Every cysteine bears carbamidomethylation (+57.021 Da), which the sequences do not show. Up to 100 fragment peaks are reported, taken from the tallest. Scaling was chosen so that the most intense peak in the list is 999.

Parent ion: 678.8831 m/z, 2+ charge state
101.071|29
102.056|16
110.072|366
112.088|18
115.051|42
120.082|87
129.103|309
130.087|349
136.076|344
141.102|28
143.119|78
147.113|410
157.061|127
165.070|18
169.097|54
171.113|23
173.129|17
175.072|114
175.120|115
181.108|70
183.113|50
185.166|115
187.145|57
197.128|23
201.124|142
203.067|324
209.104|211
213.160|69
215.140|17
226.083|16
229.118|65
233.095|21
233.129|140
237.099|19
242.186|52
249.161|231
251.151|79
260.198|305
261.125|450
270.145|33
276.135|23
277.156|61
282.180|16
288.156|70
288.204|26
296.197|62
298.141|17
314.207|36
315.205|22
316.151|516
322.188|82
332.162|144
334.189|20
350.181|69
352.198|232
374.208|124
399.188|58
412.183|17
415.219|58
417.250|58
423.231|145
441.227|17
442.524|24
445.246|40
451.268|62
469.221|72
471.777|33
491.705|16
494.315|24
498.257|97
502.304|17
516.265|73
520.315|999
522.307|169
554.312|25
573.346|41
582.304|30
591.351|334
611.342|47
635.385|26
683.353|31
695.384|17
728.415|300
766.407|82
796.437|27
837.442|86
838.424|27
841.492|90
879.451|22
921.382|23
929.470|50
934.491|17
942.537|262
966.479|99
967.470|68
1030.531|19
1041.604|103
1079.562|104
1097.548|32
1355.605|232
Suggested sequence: SDIVTLHAPYIK, probability 99%
Monoisotopic mass: 1355.7449 Da
Bond coverage: 10 of 11
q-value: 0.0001
Source protein: D-lactate dehydrogenase (HMPREF9195_01426, A0AA87NM46)
Residues: 199-210
Neutral mass: 1355.752 Da
Fragment assignments: 110.07 [imm. H], 129.10 [y1-H2O], 130.09 [y1-NH3], 136.08 [imm. Y], 141.10 [AP-CO internal], 147.11 [y1], 169.10 [AP internal], 173.13 [VT-CO internal], 175.07 [a2], 181.11 [HA-CO internal], 183.11 [VT-H2O internal], 185.17 [IV-CO internal], 187.15 [TL-CO internal], 197.13 [TL-H2O internal], 201.12 [VT internal], 203.07 [b2], 209.10 [HA internal], 213.16 [IV internal], 215.14 [TL internal], 229.12 [DI internal], 233.13 [PY-CO internal], 242.19 [y2-H2O], 249.16 [YI-CO internal], 251.15 [LH internal], 260.20 [y2], 261.13 [PY internal], 277.16 [YI internal], 288.16 [a3], 296.20 [IVT-H2O internal], 298.14 [b3-H2O], 314.21 [IVT internal], 316.15 [b3], 322.19 [LHA internal], 332.16 [APY internal], 334.19 [TLH-H2O internal], 352.20 [TLH internal], 374.21 [PYI internal], 415.22 [b4], 445.25 [APYI internal], 451.27 [VTLH internal], 469.22 [HAPY internal], 471.78 [y8²⁺], 498.26 [b5-H2O], 502.30 [y4-H2O], 516.27 [b5], 520.32 [y4], 591.35 [y5], 611.34 [b6-H2O], 728.42 [y6], 766.41 [b7], 837.44 [b8], 841.49 [y7], 934.49 [b9], 942.54 [y8], 1041.60 [y9], 1079.56 [b10-H2O], 1097.55 [b10]

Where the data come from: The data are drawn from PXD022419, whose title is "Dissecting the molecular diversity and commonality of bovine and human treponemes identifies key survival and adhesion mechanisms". Proteins were cut into peptides with trypsin. The data come from Q Exactive.